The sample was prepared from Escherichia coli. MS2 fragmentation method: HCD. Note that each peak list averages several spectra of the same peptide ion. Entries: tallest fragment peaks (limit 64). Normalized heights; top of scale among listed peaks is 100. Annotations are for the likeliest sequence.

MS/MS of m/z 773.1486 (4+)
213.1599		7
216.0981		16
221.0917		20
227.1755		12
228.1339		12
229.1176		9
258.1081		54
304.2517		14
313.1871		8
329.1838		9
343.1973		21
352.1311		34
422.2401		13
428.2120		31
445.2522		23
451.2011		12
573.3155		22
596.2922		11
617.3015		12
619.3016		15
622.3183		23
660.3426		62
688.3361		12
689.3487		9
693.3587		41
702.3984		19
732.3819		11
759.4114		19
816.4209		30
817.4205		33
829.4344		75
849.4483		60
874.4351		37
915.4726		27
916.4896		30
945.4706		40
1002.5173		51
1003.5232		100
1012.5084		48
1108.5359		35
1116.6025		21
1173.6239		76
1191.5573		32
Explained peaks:
y4: 445.2522
y5 +Q: 573.3155
y6 +S: 660.3426
y7 +V: 759.4114
y8 +D: 874.4351
y9 +A: 945.4706
y10 +Y: 1108.5359
b2 +GY: 221.0917
b3 +M: 352.1311
b4 +V: 451.2011
y15-NH3++: 816.4209
int(SQL): 329.1838
Proposed peptide: GYMVGPN[+0.9840]GPVNLQIIVSQLYADVSQGNVR
Match confidence: medium
Close rivals: GYMVGPNGPVN[+0.9840]LQIIVSQLYADVSQGNVR, very low
These differ only in where the modification sits.
Protein: Uncharacterized lipoprotein YajG (yajG, P0ADA5)
Location: 92-120
Protein's organism: Escherichia coli